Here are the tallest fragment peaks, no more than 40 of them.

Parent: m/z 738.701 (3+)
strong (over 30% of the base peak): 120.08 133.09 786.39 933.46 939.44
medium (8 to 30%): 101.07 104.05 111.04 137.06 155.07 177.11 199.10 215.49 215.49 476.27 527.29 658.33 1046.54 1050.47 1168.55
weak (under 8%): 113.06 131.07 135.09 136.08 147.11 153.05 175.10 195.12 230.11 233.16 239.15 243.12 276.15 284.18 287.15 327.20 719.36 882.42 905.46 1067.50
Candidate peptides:
1. RVAEAMQFLTQGYDQSLEK	firm, 99%
Elemental formula: C96H152N26O32S
Matched intensity: 57%
Bond coverage: 13 of 18
From protein: GTP cyclohydrolase 1 (folE, Q55759)
Residues: 76-94
Stretches of unproven order: R1-A5, D14-Q15
Identified fragments:
Q immonium 101.07
M immonium 104.05
b2-NH3++ 120.08
Y immonium 136.08
y1 147.11
y3++ 195.12
TQ internal 230.11
b2-NH3 239.15
y2 276.15
y4 476.27
b5 527.29
b6 658.33
y6 719.36
b7 786.39
y7 882.42
a8 905.46
b8 933.46
y8 939.44
b9 1046.54
y9-NH3 1050.47
y9 1067.50
y10 1168.55

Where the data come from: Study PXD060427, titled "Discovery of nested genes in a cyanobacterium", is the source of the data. The analysed material came from Synechocystis sp. PCC 6803. The sample: strain: PCC 6803; material: cells; genotype: wild type with plasmid pVZ322S expressing Slr1079-3xFLAG; treatment: bait: Slr1079-3xFLAG; time: 24 h after rhamnose induction; medium: CD medium (high-density cultivation); extract: anti-FLAG co-immunoprecipitation eluate. Proteolysis was carried out with trypsin. MS/MS acquired on Q Exactive HF. Note that fragments of known charge are reported as if singly charged.